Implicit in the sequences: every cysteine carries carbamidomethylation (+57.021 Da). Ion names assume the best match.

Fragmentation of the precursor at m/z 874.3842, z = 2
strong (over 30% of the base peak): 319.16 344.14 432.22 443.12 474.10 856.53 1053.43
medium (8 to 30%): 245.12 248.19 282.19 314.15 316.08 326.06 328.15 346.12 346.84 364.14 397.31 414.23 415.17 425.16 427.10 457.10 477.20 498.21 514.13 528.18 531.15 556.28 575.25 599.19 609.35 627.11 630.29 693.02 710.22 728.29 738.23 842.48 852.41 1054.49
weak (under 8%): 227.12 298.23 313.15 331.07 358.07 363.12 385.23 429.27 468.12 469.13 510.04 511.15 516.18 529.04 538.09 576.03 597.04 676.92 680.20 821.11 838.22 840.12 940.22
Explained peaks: y4 474.10 | y5 575.25 | y6 738.23 | y7 852.41 | y9 1053.43 | y12++ 693.02 | b3 364.14 | y4-NH3 457.10 | b3-H2O 346.12 | b4-H2O 443.12 | b5-H2O 514.13 | y9 13C 1054.49
Match: ESM[Oxidation]PAYNSNYTPTTR 90%
Chemical formula: C73H110N20O28S
Monoisotopic mass: 1746.7519 Da
Bonds covered: 6 of 14
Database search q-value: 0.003
From protein: SPbeta prophage-derived aminoglycoside N(3')-acetyltransferase-like protein YokD (yokD, O32003)
Residues: 95-109
Order not fixed by the main ion series: E1-M3, P4-Y6, N7-S8, P12-R15

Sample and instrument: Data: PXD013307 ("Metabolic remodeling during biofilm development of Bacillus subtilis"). Organism of origin: Bacillus subtilis subsp. subtilis NCIB 3610 = ATCC 6051 = DSM 10. Protein digestion was performed with trypsin. Fragmentation mode: HCD. The fragment scans are low resolution (about ±0.5 m/z).